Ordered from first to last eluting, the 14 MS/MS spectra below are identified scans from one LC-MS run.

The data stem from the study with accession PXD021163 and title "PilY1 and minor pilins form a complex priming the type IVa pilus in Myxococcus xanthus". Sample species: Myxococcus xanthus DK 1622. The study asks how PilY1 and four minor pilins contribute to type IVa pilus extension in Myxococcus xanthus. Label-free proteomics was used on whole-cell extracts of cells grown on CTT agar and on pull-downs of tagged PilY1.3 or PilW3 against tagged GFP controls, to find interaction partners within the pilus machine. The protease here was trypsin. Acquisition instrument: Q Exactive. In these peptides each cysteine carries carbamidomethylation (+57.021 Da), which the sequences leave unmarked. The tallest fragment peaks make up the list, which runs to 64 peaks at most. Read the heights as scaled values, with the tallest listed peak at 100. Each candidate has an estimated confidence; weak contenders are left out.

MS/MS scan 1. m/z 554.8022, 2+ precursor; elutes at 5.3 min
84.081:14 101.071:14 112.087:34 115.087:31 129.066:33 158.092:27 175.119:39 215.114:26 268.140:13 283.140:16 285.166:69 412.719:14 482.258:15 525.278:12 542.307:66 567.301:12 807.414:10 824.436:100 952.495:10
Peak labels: 175.12 [y1 +R] | 542.31 [y6] | 824.44 [y9 +PGQ] | 412.72 [y9 2+] | 129.07 [b2 +GA] | 285.17 [b3 +R] | 567.30 [b6 +PGQ] | 158.09 [y1-NH3] | 215.11 [y2-NH3] | 525.28 [y6-NH3] | 807.41 [y9-NH3] | 482.26 [y10-NH3 2+] | 268.14 [b3-NH3] | 101.07 [a2] | 283.14 [int. PGQ] | 112.09 [imm(R-NH3)]
Top hit: GARPGQPAAAGR
Assignment confidence: 90%
Other contenders: -
Theoretical neutral mass: 1107.5897 Da; Explained intensity: 90%; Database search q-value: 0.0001; Precursor neutral mass: 1107.590 Da

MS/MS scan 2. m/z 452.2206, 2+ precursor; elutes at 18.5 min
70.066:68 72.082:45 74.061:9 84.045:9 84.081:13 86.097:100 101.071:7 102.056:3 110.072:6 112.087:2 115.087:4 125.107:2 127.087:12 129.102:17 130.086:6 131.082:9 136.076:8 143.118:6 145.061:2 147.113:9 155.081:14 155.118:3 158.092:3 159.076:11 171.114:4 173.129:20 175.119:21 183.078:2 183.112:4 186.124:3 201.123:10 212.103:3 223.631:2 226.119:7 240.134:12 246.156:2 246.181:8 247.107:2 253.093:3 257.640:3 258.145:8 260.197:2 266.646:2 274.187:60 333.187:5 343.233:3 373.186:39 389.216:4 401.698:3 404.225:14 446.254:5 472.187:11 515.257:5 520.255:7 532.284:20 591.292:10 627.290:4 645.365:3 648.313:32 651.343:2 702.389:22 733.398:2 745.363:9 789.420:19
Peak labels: 175.12 [y1 +R] | 274.19 [y2 +V] | 389.22 [y3 +D] | 520.26 [y4 +M] | 591.29 [y5 +A] | 648.31 [y6 +G] | 745.36 [y7 +P] | 373.19 [y7 2+] | 401.70 [y8 2+ +G] | 159.08 [b2 +TG] | 158.09 [y1-NH3] | 74.06 [a1] | 131.08 [a2] | 127.09 [int. GP-CO] | 155.08 [int. GP] | 212.10 [int. GPG] | 226.12 [int. PGA] | 472.19 [int. PGAMD] | 70.07 [imm(P)] | 72.08 [imm(V)] | 112.09 [imm(R-NH3)]
Top hit: TGPGAMDVR
Assignment confidence: 99%
Other contenders: -
Theoretical neutral mass: 902.4280 Da; Explained intensity: 50%; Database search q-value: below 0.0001; Precursor neutral mass: 902.427 Da
Looks chimeric with: LSGLQASAR (2+), giving 201.12 [b2] | 246.16 [y2] | 258.15 [b3] | 333.19 [y3] | 404.23 [y4] | 532.28 [y5] | 645.37 [y6] | 702.39 [y7] | 789.42 [y8]

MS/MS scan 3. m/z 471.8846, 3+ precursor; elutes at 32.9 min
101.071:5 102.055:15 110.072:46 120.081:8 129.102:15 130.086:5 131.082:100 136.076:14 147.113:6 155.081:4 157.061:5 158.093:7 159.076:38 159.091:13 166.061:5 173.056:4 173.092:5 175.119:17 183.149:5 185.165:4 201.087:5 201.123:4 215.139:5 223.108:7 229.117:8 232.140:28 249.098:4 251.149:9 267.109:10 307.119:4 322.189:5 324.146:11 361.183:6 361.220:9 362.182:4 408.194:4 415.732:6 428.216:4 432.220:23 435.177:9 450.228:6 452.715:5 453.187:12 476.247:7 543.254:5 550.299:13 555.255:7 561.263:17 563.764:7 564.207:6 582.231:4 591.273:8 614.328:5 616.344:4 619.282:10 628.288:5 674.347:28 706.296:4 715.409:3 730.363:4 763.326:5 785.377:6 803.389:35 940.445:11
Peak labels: 175.12 [y1 +R] | 232.14 [y2 +G] | 361.18 [y3 +E] | 432.22 [y4 +A] | 561.26 [y5 +E] | 674.35 [y6 +L] | 803.39 [y7 +E] | 940.45 [y8 +H] | 563.76 [y9 2+ +W] | 628.29 [y10 2+ +E] | 159.08 [b2 +SA] | 158.09 [y1-NH3] | 543.25 [y5-H2O] | 785.38 [y7-H2O] | 555.26 [y9-NH3 2+] | 619.28 [y10-H2O 2+] | 131.08 [a2] | 173.09 [int. AE-CO] | 201.09 [int. AE] | 249.10 [int. HE-H2O] | 267.11 [int. HE] | 324.15 [int. WH] | 435.18 [int. EWH-H2O] | 453.19 [int. EWH] | 582.23 [int. EWHE] | 102.06 [imm(E)] | 110.07 [imm(H)] | 159.09 [imm(W)]
Top hit: SAEWHELEAEGR
Assignment confidence: 99%
Other contenders: -
Theoretical neutral mass: 1412.6321 Da; Explained intensity: 69%; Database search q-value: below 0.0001; Precursor neutral mass: 1412.632 Da
Looks chimeric with: IHALDVGDDDSVR (3+), giving 251.15 [b2] | 322.19 [b3] | 361.22 [y3] | 476.25 [y4] | 550.30 [b5] | 591.27 [y5] | 706.30 [y6] | 763.33 [y7]

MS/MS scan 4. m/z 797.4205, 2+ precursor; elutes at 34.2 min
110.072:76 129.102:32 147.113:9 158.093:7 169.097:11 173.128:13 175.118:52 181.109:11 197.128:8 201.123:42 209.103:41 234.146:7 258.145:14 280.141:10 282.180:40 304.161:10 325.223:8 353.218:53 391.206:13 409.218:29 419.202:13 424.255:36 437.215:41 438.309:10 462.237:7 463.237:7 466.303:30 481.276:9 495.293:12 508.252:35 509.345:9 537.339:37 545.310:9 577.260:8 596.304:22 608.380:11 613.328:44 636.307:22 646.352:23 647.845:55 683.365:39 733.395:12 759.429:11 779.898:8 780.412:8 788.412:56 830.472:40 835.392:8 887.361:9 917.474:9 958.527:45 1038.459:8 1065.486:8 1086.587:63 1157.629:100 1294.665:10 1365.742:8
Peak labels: 175.12 [y1 +R] | 304.16 [y2 +E] | 545.31 [y4 +QI] | 646.35 [y5 +T] | 759.43 [y6 +L] | 830.47 [y7 +A] | 958.53 [y8 +Q] | 1086.59 [y9 +Q] | 1157.63 [y10 +A] | 1294.67 [y11 +H] | 647.85 [y11 2+] | 1365.74 [y12 +A] | 683.37 [y12 2+] | 437.22 [b4] | 508.25 [b5 +A] | 636.31 [b6 +Q] | 835.39 [b8 +QA] | 158.09 [y1-NH3] | 419.20 [b4-H2O] | 201.12 [a2] | 409.22 [a4] | 788.41 [precursor-H2O 2+] | 181.11 [int. AH-CO] | 209.10 [int. AH] | 280.14 [int. AHA] | 110.07 [imm(H)]
Top hit: EVAHAQQALTQIER
Assignment confidence: 99%
Other contenders: -
Theoretical neutral mass: 1592.8271 Da; Explained intensity: 63%; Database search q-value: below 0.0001; Precursor neutral mass: 1592.826 Da

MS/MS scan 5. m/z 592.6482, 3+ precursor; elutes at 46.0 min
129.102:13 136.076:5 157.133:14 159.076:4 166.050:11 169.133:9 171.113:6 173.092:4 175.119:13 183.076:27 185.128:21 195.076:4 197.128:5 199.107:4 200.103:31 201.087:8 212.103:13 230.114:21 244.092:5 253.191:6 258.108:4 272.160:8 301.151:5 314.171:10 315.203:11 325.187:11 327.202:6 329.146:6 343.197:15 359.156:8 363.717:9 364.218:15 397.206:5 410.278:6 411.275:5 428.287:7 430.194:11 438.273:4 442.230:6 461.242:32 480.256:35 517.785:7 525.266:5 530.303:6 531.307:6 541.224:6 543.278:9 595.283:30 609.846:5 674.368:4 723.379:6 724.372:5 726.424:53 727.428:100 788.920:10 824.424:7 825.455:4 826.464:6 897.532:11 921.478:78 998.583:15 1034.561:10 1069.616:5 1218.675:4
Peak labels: 175.12 [y1 +R] | 480.26 [y4 +AFS] | 595.28 [y5 +D] | 723.38 [y6 +K] | 824.42 [y7 +T] | 921.48 [y8 +P] | 461.24 [y8 2+] | 1034.56 [y9 +I] | 517.79 [y9 2+] | 1218.68 [y11 +AL] | 609.85 [y11 2+] | 674.37 [y12 2+ +E] | 788.92 [y14 2+ +TQ] | 200.10 [b2 +AQ] | 301.15 [b3 +T] | 183.08 [b2-NH3] | 541.22 [b5-NH3] | 314.17 [int. EAL] | 327.20 [int. PTK] | 329.15 [int. QEA] | 359.16 [int. TQE] | 430.19 [int. TQEA] | 442.23 [int. QEAL]
Top hit: AQTQEALIPTKDAFSR
Assignment confidence: 99%
Other contenders: -
Theoretical neutral mass: 1774.9214 Da; Explained intensity: 43%; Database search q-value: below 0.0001; Precursor neutral mass: 1774.923 Da

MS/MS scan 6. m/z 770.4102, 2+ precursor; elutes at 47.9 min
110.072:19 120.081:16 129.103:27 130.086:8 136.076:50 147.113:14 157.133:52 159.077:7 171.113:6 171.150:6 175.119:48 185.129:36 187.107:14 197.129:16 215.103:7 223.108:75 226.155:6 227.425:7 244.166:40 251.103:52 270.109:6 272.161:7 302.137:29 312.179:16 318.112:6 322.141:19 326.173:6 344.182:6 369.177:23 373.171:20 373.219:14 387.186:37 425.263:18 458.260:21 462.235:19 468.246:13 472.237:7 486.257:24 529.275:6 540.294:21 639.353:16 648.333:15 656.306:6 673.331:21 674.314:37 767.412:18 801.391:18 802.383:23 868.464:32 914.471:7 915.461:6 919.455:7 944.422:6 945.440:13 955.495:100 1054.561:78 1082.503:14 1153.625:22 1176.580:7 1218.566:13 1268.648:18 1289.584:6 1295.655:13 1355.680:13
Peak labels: 175.12 [y1 +R] | 312.18 [y2 +H] | 425.26 [y3 +I] | 540.29 [y4 +D] | 639.35 [y5 +V] | 767.41 [y6 +Q] | 868.46 [y7 +T] | 955.50 [y8 +S] | 1054.56 [y9 +V] | 1153.63 [y10 +V] | 1268.65 [y11 +D] | 1355.68 [y12 +S] | 185.13 [b2 +AL] | 272.16 [b3 +S] | 387.19 [b4 +D] | 486.26 [b5 +V] | 369.18 [b4-H2O] | 468.25 [b5-H2O] | 157.13 [a2] | 244.17 [a3] | 458.26 [a5] | 187.11 [int. VS] | 215.10 [int. DV] | 302.14 [int. SDV] | 110.07 [imm(H)]
Top hit: ALSDVVSTQVDIHR
Assignment confidence: 99%
Other contenders: -
Theoretical neutral mass: 1538.8053 Da; Explained intensity: 54%; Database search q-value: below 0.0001; Precursor neutral mass: 1538.806 Da
Looks chimeric with: SYASSELGAPNWEK (2+), giving 147.11 [y1] | 251.10 [b2] | 322.14 [b3] | 462.24 [y3] | 673.33 [y5] | 801.39 [y7] | 914.47 [y8]

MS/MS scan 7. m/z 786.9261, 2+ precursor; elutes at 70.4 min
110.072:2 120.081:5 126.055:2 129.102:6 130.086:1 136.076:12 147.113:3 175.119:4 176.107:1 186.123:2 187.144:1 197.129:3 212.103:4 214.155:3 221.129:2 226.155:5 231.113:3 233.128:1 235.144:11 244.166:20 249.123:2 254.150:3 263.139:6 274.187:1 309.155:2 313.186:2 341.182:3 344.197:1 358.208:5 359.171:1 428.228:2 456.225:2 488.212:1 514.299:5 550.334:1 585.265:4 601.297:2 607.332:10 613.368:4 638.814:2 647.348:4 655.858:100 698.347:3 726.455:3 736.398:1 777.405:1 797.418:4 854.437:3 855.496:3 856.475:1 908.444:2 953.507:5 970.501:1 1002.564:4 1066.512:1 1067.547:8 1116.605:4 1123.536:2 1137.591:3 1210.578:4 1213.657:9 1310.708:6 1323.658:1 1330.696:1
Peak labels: 147.11 [y1 +K] | 244.17 [y2 +P] | 358.21 [y3 +N] | 514.30 [y5 +GV] | 613.37 [y6 +V] | 726.46 [y7 +I] | 855.50 [y8 +E] | 1002.56 [y9 +F] | 1116.61 [y10 +N] | 1213.66 [y11 +P] | 607.33 [y11 2+] | 1310.71 [y12 +P] | 655.86 [y12 2+] | 263.14 [b2 +VY] | 129.10 [y1-H2O] | 130.09 [y1-NH3] | 226.16 [y2-H2O] | 341.18 [y3-NH3] | 647.35 [y12-NH3 2+] | 235.14 [a2] | 212.10 [int. PN] | 309.16 [int. PPN] | 359.17 [int. PNF] | 456.23 [int. PPNF] | 488.21 [int. PNFE] | 585.27 [int. PPNFE] | 601.30 [int. PNFEI] | 698.35 [int. PPNFEI] | 120.08 [imm(F)] | 136.08 [imm(Y)]
Top hit: VYPPNFEIVGVNPK
Assignment confidence: 99%
Other contenders: -
Theoretical neutral mass: 1571.8348 Da; Explained intensity: 76%; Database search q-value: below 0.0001; Precursor neutral mass: 1571.838 Da

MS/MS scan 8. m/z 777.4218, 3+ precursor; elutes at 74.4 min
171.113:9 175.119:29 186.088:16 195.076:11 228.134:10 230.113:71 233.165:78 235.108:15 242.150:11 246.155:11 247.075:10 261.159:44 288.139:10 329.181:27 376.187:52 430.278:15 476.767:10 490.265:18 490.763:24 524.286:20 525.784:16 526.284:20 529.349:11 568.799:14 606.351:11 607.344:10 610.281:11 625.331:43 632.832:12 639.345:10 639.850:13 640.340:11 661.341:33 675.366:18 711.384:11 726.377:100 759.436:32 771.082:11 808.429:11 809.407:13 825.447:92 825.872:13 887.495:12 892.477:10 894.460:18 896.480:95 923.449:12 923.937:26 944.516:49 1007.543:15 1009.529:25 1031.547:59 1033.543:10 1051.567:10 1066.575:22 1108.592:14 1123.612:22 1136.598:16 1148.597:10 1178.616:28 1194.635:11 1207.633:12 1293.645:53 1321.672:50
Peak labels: 175.12 [y1 +R] | 524.29 [y4 +SVY] | 625.33 [y5 +T] | 726.38 [y6 +T] | 825.45 [y7 +V] | 896.48 [y8 +A] | 1123.61 [y11 +GGL] | 1194.64 [y12 +A] | 230.11 [b2 +TQ] | 329.18 [b3 +V] | 894.46 [b8] | 1007.54 [b9 +L] | 1136.60 [b10 +E] | 568.80 [b10 2+] | 1207.63 [b11 +A] | 632.83 [b12 2+ +G] | 1321.67 [b13 +G] | 661.34 [b13 2+] | 808.43 [y7-NH3] | 1108.59 [a10] | 171.11 [int. GL] | 186.09 [int. AGG] | 228.13 [int. QV] | 242.15 [int. GLA]
Top hit: TQVVLSHELEAGGLAVTTSVYR
Assignment confidence: 90%
Other contenders: -
Theoretical neutral mass: 2329.2278 Da; Explained intensity: 47%; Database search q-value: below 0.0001; Precursor neutral mass: 2329.244 Da

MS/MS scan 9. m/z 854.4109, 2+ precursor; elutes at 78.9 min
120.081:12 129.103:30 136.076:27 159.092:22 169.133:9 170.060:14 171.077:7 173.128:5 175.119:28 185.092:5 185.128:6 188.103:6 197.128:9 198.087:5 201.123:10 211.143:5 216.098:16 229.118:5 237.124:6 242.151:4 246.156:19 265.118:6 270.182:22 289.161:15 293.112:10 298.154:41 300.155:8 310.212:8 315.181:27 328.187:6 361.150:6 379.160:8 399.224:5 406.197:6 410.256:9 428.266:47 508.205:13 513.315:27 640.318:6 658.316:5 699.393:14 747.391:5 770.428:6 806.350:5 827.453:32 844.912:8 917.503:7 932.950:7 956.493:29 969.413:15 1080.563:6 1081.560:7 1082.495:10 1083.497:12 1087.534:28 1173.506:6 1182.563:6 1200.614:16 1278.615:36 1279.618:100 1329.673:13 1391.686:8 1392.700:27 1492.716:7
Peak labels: 175.12 [y1 +R] | 246.16 [y2 +A] | 513.32 [y5 +PAV] | 699.39 [y6 +W] | 770.43 [y7 +A] | 827.45 [y8 +G] | 956.49 [y9 +E] | 1087.53 [y10 +M] | 1200.61 [y11 +L] | 1329.67 [y12 +E] | 1492.72 [y13 +Y] | 216.10 [b2 +NT] | 379.16 [b3 +Y] | 508.21 [b4 +E] | 198.09 [b2-H2O] | 361.15 [b3-H2O] | 188.10 [a2] | 242.15 [int. AVA] | 406.20 [int. YEL] | 136.08 [imm(Y)] | 159.09 [imm(W)]
Top hit: NTYELMEGAWPAVAR
Assignment confidence: 99%
Other contenders: -
Theoretical neutral mass: 1706.8086 Da; Explained intensity: 35%; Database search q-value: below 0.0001; Precursor neutral mass: 1706.807 Da
Looks chimeric with: VDLALLADADGVHVGDEDVPAEDAR (3+), giving 328.19 [b3] | 399.22 [b4] | 658.32 [y6] | 1173.51 [y11]

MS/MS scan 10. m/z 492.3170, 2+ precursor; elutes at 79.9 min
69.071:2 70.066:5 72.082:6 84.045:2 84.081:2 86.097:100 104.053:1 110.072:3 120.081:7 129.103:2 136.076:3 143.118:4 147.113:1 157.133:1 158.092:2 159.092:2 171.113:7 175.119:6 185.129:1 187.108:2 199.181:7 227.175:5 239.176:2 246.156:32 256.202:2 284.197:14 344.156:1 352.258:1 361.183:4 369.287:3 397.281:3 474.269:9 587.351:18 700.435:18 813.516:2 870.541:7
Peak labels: 175.12 [y1 +R] | 246.16 [y2 +A] | 361.18 [y3 +D] | 474.27 [y4 +L] | 587.35 [y5 +L] | 700.44 [y6 +L] | 813.52 [y7 +I] | 870.54 [y8 +G] | 171.11 [b2 +LG] | 284.20 [b3 +I] | 397.28 [b4 +L] | 158.09 [y1-NH3] | 344.16 [y3-NH3] | 143.12 [a2] | 256.20 [a3] | 369.29 [a4] | 199.18 [int. IL-CO] | 227.18 [int. IL] | 86.10 [imm(L/I)]
Top hit: LGILLLDAR
Assignment confidence: 99%
Other contenders: -
Theoretical neutral mass: 982.6175 Da; Explained intensity: 84%; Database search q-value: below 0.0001; Precursor neutral mass: 982.619 Da

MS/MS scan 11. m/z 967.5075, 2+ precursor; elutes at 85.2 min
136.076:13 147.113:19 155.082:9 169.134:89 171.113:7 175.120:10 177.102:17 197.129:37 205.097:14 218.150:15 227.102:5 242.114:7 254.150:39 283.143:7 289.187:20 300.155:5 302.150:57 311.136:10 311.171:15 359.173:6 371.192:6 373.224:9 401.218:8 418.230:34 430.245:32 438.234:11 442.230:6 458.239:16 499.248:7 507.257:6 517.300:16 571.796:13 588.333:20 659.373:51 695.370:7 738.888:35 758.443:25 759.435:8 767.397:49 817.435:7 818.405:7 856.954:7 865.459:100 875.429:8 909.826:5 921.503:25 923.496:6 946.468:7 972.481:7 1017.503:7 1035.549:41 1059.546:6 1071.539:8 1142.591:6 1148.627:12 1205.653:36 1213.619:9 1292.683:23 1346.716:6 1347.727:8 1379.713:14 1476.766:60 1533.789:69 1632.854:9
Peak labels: 147.11 [y1 +K] | 218.15 [y2 +A] | 289.19 [y3 +A] | 418.23 [y4 +E] | 517.30 [y5 +V] | 588.33 [y6 +A] | 659.37 [y7 +A] | 758.44 [y8 +V] | 921.50 [y9 +Y] | 1035.55 [y10 +N] | 1148.63 [y11 +L] | 1205.65 [y12 +G] | 1292.68 [y13 +S] | 1379.71 [y14 +S] | 1476.77 [y15 +P] | 738.89 [y15 2+] | 1533.79 [y16 +G] | 767.40 [y16 2+] | 1632.85 [y17 +V] | 865.46 [y18 2+ +P] | 205.10 [b2 +GF] | 302.15 [b3 +P] | 401.22 [b4 +V] | 458.24 [b5 +G] | 856.95 [y18-NH3 2+] | 177.10 [a2] | 373.22 [a4] | 430.25 [a5] | 155.08 [int. GP] | 169.13 [int. PV-CO] | 171.11 [int. GL] | 197.13 [int. PV] | 242.11 [int. GPS] | 254.15 [int. PVG] | 300.16 [int. AVE] | 371.19 [int. AAVE] | 438.23 [int. PVGPS] | 442.23 [int. PSSGL] | 136.08 [imm(Y)]
Top hit: GFPVGPSSGLNYVAAVEAAK
Assignment confidence: 99%
Other contenders: -
Theoretical neutral mass: 1932.9945 Da; Explained intensity: 85%; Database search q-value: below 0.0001; Precursor neutral mass: 1933.000 Da

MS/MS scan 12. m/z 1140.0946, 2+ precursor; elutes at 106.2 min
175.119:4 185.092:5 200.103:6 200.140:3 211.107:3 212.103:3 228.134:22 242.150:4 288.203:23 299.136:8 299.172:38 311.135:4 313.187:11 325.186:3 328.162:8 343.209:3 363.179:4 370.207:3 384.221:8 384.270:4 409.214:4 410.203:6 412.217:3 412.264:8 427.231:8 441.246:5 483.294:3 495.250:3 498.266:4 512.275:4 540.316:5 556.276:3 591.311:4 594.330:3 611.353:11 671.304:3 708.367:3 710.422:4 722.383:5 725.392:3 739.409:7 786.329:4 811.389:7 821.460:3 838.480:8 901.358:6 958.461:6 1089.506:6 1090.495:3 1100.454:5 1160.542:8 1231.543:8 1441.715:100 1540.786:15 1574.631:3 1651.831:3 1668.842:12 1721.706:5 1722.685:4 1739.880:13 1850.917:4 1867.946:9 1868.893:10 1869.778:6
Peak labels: 175.12 [y1 +R] | 288.20 [y2 +L] | 591.31 [y5 +STD] | 811.39 [y7 +GY] | 958.46 [y8 +F] | 1089.51 [y9 +M] | 1160.54 [y10 +A] | 1441.72 [y13 +PLA] | 1540.79 [y14 +V] | 1668.84 [y15 +Q] | 1739.88 [y16 +A] | 1867.95 [y17 +Q] | 228.13 [b2 +VQ] | 299.17 [b3 +A] | 540.32 [b5 +IQ] | 611.35 [b6 +A] | 739.41 [b7 +Q] | 838.48 [b8 +V] | 1651.83 [y15-NH3] | 1850.92 [y17-NH3] | 211.11 [b2-NH3] | 594.33 [b6-NH3] | 722.38 [b7-NH3] | 821.46 [b8-NH3] | 200.14 [a2] | 200.10 [int. QA] | 242.15 [int. IQ] | 313.19 [int. QAI] | 325.19 [int. QVP] | 328.16 [int. QAQ] | 427.23 [int. QAQV] | 441.25 [int. QAIQ]
Top hit: VQAIQAQVPLAAMFGYSTDLR
Assignment confidence: 99%
Other contenders: -
Theoretical neutral mass: 2278.1780 Da; Explained intensity: 71%; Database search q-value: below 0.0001; Precursor neutral mass: 2278.175 Da
Looks chimeric with: SPNIFFEDVMAQDDDFFDK (2+), giving 185.09 [b2] | 299.14 [b3] | 412.22 [b4] | 556.28 [y4] | 671.30 [y5] | 786.33 [y6] | 901.36 [y7] | 1100.45 [y9] | 1574.63 [y13] | 1721.71 [y14]

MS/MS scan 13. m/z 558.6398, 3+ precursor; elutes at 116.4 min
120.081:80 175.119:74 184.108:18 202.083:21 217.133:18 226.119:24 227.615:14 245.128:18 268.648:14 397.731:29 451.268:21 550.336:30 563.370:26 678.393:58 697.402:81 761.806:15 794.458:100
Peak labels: 175.12 [y1 +R] | 451.27 [y3 +YL] | 550.34 [y4 +V] | 697.40 [y5 +F] | 794.46 [y6 +P] | 397.73 [y6 2+] | 202.08 [int. SN] | 217.13 [int. PF-CO] | 245.13 [int. PF] | 120.08 [imm(F)]
Top hit: VSNFLFATPFVYLR
Assignment confidence: 90%
Other contenders: -
Theoretical neutral mass: 1672.8977 Da; Explained intensity: 74%; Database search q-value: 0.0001; Precursor neutral mass: 1672.898 Da

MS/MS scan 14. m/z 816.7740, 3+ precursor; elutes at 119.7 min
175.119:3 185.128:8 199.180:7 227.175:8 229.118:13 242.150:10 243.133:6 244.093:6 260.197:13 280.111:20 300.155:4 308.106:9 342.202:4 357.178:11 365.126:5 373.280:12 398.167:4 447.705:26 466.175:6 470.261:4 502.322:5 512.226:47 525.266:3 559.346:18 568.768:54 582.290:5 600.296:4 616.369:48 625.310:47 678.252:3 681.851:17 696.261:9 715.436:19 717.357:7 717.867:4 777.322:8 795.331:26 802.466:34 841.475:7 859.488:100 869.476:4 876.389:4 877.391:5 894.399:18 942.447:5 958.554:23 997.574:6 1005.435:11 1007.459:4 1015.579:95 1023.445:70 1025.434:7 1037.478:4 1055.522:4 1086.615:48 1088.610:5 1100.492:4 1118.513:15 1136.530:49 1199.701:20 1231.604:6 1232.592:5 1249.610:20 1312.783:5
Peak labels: 260.20 [y2 +LK] | 373.28 [y3 +L] | 502.32 [y4 +E] | 559.35 [y5 +G] | 616.37 [y6 +G] | 715.44 [y7 +V] | 802.47 [y8 +S] | 859.49 [y9 +G] | 958.55 [y10 +V] | 1015.58 [y11 +G] | 1086.62 [y12 +A] | 1199.70 [y13 +L] | 1312.78 [y14 +L] | 308.11 [b2 +CF] | 365.13 [b3 +G] | 466.18 [b4 +T] | 696.26 [b6 +TE] | 795.33 [b7 +V] | 894.40 [b8 +V] | 1023.45 [b9 +E] | 1136.53 [b10 +L] | 1249.61 [b11 +L] | 841.48 [y9-H2O] | 997.57 [y11-H2O] | 678.25 [b6-H2O] | 777.32 [b7-H2O] | 876.39 [b8-H2O] | 1005.44 [b9-H2O] | 1118.51 [b10-H2O] | 1231.60 [b11-H2O] | 280.11 [a2] | 185.13 [int. LA] | 199.18 [int. LL-CO] | 227.18 [int. LL] | 229.12 [int. EV] | 242.15 [int. LAG] | 243.13 [int. EL] | 244.09 [int. GGE] | 300.16 [int. GEL] | 342.20 [int. VEL] | 357.18 [int. GGEL] | 877.39 [b8-H2O iso1]
Top hit: CFGTTEVVELLLAGVGSVGGELLK
Assignment confidence: 99%
Other contenders: -
Theoretical neutral mass: 2447.2982 Da; Explained intensity: 75%; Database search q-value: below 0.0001; Precursor neutral mass: 2447.300 Da